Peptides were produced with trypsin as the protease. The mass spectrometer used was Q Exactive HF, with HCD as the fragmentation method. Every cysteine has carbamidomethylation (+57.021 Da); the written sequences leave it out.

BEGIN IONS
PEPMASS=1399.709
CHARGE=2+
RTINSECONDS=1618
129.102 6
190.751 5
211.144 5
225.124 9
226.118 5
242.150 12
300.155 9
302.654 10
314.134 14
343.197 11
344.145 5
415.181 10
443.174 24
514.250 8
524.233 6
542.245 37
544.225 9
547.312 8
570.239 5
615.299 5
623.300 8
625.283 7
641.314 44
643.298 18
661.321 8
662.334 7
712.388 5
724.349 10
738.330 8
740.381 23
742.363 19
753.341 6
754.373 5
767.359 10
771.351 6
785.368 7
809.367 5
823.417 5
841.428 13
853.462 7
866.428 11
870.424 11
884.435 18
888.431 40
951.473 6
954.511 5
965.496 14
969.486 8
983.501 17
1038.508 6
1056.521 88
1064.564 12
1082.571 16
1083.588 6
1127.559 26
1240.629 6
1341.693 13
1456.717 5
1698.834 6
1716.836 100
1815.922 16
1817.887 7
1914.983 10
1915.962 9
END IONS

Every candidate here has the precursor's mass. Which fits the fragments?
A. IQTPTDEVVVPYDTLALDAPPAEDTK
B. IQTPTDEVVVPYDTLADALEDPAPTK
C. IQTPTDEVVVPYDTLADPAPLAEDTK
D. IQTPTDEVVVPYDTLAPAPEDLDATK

D - IQTPTDEVVVPYDTLAPAPEDLDATK. For the b and y ions, the match counts are 14 for A, 14 for B, 14 for C and 16 for D.

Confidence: 99%
Peak identities:
129.102: y1-H2O
225.124: b2-NH3
242.150: b2
300.155: internal-TPT
314.134: internal-PTD
343.197: b3
344.145: internal-DEV
415.181: internal-TPTD
443.174: internal-PTDE
542.245: internal-PTDEV
547.312: y5
570.239: internal-PEDLD
623.300: internal-PAPEDL
641.314: internal-PTDEVV
661.321: internal-PYDTLA
662.334: y6
767.359: b7-H2O
785.368: b7
866.428: b8-H2O
870.424: y8-H2O
884.435: b8
888.431: y8
965.496: b9-H2O
983.501: b9
1038.508: y10-H2O
1056.521: y10
1064.564: b10-H2O
1082.571: b10
1127.559: y11
1240.629: y12
1341.693: y13
1456.717: y14
1698.834: y16-H2O
1716.836: y16
1914.983: y18